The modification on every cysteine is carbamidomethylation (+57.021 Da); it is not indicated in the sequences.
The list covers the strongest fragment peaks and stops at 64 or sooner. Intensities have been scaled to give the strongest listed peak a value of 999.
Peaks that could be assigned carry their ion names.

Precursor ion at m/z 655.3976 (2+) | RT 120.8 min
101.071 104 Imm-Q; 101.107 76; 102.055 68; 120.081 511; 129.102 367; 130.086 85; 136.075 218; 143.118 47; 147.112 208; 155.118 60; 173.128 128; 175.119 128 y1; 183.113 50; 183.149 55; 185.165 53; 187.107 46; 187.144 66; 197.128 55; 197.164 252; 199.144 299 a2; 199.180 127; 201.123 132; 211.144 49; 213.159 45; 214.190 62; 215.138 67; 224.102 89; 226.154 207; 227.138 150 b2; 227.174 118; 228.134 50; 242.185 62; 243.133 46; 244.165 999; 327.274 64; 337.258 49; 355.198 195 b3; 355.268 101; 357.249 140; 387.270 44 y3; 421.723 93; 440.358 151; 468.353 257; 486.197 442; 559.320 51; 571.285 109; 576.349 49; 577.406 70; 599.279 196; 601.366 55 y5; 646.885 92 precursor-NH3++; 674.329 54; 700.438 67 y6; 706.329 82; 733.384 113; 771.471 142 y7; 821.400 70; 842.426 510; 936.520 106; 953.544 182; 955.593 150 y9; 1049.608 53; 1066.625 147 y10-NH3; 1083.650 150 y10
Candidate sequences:
- [Delta:H(2)C(2)]-TVQIAAVVDVIR (70%)

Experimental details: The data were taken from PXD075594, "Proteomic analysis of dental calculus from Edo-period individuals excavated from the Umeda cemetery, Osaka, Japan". Species of origin: Homo sapiens. The protease used was trypsin. Acquired on Q Exactive Plus with HCD.